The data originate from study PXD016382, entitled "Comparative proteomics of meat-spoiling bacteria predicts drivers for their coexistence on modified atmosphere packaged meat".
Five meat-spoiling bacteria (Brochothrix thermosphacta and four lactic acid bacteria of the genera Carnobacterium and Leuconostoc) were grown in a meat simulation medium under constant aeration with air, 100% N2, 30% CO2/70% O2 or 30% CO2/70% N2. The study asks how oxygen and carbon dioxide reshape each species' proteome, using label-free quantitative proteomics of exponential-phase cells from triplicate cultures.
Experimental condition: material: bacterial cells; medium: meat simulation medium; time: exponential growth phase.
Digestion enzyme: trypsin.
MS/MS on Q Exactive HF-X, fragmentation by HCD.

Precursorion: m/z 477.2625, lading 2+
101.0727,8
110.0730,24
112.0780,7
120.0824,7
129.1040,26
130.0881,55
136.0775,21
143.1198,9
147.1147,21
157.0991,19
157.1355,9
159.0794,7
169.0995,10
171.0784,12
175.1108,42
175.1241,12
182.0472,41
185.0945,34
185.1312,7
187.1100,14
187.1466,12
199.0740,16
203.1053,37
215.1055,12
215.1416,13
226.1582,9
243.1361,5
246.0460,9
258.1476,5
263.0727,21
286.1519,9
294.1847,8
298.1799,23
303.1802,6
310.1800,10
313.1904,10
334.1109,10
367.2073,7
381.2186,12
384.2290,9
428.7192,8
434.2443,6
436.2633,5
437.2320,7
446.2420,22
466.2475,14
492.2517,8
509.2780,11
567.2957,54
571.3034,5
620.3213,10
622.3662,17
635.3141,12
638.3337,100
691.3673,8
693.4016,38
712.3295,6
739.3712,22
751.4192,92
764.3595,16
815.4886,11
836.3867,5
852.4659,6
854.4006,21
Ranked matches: {"TTLATYQR": "99%"}
PTMs: none | Formula: C41H68N12O14 | Monoisotopic mass: 952.4978 Da | Cleavages seen: 6 of 7 | Order not fixed by the main ion series: Q7-R8
Fragment annotation:
- 638.3337: y5
- 751.4192: y6
- 567.2957: y4
- 175.1108: a2
- 203.1053: b2
- 185.0945: b2-18
- 298.1799: b3-18
- 136.0775: Imm-Y
- 466.2475: y3
- 215.1416: TL internal
- 187.1466: TL-28 internal
- 620.3213: y5-18
- 286.1519: y2-17
- 157.1355: LA-28 internal
- 101.0727: Imm-Q
- 367.2073: y6-18^2
- 185.1312: LA internal
- 852.4659: y7
- 303.1802: y2
Apparently also in the isolation window: DM[+15.9949]AIQAYK/2 at m/z 478.24, with y1 147.1147, b2 263.0727, y2 310.1800, b3 334.1109, y3 381.2186, y4 509.2780, y5 622.3662, y6 693.4016